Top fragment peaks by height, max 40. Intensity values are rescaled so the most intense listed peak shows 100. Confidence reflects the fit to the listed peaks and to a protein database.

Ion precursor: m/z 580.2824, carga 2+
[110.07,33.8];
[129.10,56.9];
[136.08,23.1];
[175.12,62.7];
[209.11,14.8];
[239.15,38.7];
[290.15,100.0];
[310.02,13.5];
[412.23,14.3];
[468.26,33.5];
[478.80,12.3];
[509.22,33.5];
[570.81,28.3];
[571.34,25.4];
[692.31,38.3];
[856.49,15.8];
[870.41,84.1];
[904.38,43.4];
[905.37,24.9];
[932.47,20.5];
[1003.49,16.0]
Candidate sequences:
  VRPDWTDDR, probability 99%
Modifications: none; Chemical formula: C49H74N16O17; Share of listed intensity explained: 55%; Backbone bonds with an ion: 4 of 8; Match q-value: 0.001
Marked peaks: y(1) +R = 175.12 | y(2) +D = 290.15 | y(5) +WTD = 692.31 | y(7) +PD = 904.38 | b(4) = 468.26 | b(7) +WTD = 870.41 | b(2)-NH3 = 239.15

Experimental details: The sample: material: cells; genotype: wild type; treatment: electron donor: ethanol; dose: 20 mM; medium: sulfate basal medium with cobalt and vitamin B12; time: mid-exponential phase. Cleavage enzyme: trypsin. Acquired on Orbitrap Exploris 480 with HCD.